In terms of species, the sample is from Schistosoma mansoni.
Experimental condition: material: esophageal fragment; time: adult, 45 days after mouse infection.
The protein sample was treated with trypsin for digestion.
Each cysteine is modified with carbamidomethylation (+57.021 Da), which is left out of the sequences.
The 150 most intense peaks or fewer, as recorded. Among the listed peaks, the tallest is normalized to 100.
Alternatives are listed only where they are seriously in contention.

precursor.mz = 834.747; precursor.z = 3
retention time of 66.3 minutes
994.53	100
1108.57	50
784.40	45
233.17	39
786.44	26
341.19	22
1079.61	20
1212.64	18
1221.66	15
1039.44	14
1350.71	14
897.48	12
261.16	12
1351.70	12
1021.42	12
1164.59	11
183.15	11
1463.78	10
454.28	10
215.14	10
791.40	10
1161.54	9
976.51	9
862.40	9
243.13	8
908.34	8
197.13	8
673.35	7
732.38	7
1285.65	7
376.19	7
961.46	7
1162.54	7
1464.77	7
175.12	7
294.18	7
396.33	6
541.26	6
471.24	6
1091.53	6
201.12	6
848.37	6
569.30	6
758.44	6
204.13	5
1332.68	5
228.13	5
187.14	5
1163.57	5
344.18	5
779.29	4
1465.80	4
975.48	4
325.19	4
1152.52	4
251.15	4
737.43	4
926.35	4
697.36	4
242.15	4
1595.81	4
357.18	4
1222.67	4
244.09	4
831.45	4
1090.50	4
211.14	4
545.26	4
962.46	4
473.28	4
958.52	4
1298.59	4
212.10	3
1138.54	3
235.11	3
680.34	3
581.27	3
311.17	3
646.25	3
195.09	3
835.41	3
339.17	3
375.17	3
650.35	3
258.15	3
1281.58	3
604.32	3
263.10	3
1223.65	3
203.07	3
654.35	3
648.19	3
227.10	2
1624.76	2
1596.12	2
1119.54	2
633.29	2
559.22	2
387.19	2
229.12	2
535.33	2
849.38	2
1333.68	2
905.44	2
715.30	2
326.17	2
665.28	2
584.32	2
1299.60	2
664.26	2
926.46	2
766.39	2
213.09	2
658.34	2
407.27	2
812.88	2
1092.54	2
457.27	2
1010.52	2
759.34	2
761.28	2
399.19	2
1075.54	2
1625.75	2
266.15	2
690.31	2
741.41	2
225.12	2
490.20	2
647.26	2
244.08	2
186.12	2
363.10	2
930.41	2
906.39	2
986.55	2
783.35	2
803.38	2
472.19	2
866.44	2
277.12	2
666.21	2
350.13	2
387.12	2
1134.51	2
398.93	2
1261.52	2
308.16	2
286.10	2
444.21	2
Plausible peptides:
1) LFDSSDCTLLEINPISQDIHGK	0.99
PTMs: only the fixed ones
Calculated monoisotopic mass: 2501.2108 Da
Backbone bonds with an ion: 16 of 21
Order not fixed by the main ion series: L1-F2, S4-D6, C7-T8, G21-K22
Explained peaks: internal PI-CO at 183.15; y2-H2O+ at 186.12; internal TL-CO at 187.14; internal HG at 195.09; internal TL-H2O at 197.13; internal IS at 201.12; internal DS at 203.07; y2+ at 204.13; internal PI at 211.14; internal NP at 212.10; internal TL at 215.14; internal LE-H2O at 225.12; internal IN at 228.13; internal DI at 229.12; a2+ at 233.17; internal FD-CO at 235.11; internal LE at 243.13; internal QD at 244.09; internal IH at 251.15; b2+ at 261.16; internal FD at 263.10; internal INP at 325.19; internal EIN-H2O at 339.17; y3+ at 341.19; internal FDS at 350.13; internal EIN at 357.18; internal SDC at 363.10; internal CTL at 375.17; b3+ at 376.19; internal ISQD at 444.21; y4+ at 454.28; internal TLLE at 457.27; internal DCTL at 490.20; internal PISQD at 541.26; y5+ at 569.30; b6-H2O+ at 647.26; internal PISQDI at 654.35; b6+ at 665.28; y6-NH3+ at 680.34; y6+ at 697.36; y7-H2O+ at 766.39; y7+ at 784.40; y8+ at 897.48; b8-H2O+ at 908.34; b8+ at 926.35; y9-H2O+ at 976.51; y9+ at 994.53; b9-H2O+ at 1021.42; b9+ at 1039.44; y10+ at 1108.57; b10-H2O+ at 1134.51; b10+ at 1152.52; y11+ at 1221.66; y11+ 13C at 1222.67; b11+ at 1281.58; y12+ at 1350.71; y12+ 13C at 1351.70; y13+ at 1463.78